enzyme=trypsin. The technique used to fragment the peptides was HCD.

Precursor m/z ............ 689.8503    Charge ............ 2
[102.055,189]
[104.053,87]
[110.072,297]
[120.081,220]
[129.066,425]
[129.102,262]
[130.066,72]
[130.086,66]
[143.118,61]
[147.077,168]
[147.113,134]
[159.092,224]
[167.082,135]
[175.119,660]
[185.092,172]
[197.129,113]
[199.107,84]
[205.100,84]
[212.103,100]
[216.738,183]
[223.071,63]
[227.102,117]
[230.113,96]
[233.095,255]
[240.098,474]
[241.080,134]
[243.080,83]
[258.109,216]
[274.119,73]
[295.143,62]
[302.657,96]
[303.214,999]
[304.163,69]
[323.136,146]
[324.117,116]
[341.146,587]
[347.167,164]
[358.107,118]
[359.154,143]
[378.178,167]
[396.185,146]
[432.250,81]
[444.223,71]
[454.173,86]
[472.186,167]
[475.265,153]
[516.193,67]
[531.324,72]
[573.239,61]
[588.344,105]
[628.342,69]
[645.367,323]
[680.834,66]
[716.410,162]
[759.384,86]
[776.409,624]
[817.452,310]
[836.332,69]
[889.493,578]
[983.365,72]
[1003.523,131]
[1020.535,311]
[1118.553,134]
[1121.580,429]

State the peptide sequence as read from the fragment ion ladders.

Precursor at m/z 689.8503 and 2+, hence neutral mass 1377.686 Da.

Beginning at water plus a proton (19.018), read the y ions from the C-terminus:
y1 175.119: +156.101 = R
y2 303.214: +128.095 = K
y4 531.324: +228.110 = possibly D + L/I, or E + V, or M + P
y5 645.367: +114.043 = N
y6 776.409: +131.042 = M
y7 889.493: +113.084 = L/I
y8 1020.535: +131.042 = M
y9 1121.580: +101.045 = T
Spacing between the final y ion and MH+: 257.11 = possibly A + W, or E + Q

b series, read from the N-terminus, beginning at a proton (1.007):
b2 258.109: +257.102 = possibly A + W, or C(+57.02) + P, or E + Q
b3 359.154: +101.045 = T

Putting the steps together: [257.102 Da]TMLMN[228.110 Da]KR. This is not a full sequence. L = Leu or Ile.

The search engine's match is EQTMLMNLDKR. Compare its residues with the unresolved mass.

EQ weighs 257.101, for the gap of 257.102.
LD weighs 228.111, for the gap of 228.110.
The peptide's calculated mass is 1377.674 Da.

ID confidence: strong
Annotation: 102.055 a1+; 104.053 immonium M; 175.119 y1+; 205.100 internal-TM-CO; 230.113 a2+; 233.095 internal-TM; 240.098 b2-H2O+; 241.080 b2-NH3+; 258.109 b2+; 303.214 y2+; 341.146 b3-H2O+; 359.154 b3+; 472.186 b4-H2O+; 531.324 y4+; 628.342 y5-NH3+; 645.367 y5+; 680.834 p-H2O++; 759.384 y6-NH3+; 776.409 y6+; 889.493 y7+; 1020.535 y8+; 1121.580 y9+
Apparently also in the isolation window: EMDWTQIKGDR (2+, m/z 689.83): 347.167 y3+; 475.265 y4+; 588.344 y5+; 716.410 y6+; 817.452 y7+; 1118.553 y9+